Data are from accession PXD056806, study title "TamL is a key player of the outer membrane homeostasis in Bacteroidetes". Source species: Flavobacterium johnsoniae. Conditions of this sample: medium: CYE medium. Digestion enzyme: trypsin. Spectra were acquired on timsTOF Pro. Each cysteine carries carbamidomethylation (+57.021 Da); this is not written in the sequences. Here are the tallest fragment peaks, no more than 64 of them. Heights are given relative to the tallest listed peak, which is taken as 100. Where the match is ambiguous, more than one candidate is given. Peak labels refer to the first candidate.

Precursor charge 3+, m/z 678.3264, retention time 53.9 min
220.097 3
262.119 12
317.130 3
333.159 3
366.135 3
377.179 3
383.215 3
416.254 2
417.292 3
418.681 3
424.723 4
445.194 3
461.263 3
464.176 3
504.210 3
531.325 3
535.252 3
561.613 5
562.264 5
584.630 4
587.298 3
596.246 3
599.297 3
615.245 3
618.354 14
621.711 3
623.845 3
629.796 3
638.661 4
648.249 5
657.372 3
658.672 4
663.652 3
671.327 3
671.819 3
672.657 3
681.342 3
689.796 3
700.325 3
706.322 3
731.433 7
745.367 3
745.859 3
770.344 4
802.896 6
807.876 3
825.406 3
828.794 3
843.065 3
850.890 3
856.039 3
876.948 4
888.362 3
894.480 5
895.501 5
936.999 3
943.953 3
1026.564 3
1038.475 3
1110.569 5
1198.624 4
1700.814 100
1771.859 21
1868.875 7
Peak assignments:
262.12 → b2
333.16 → b3
504.21 → int(PNEY)
531.33 → y4
599.30 → y10²⁺
618.35 → y5
672.66 → precursor-NH3³⁺
731.43 → y6
745.37 → y12²⁺
1110.57 → y9
1700.81 → y14
1771.86 → y15
1868.88 → y16-NH3
Candidates:
1. FNAPNEYSSEYISDKIR	0.99
Modifications: none
Calculated monoisotopic mass: 2031.9538 Da
Precursor error: +1.8 ppm
Share of listed intensity explained: 52%
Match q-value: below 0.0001
Precursor neutral mass: 2031.957 Da
Stretches of unproven order: F1-N2, P4-N5, E6-Y7, S9-Y11, D14-R17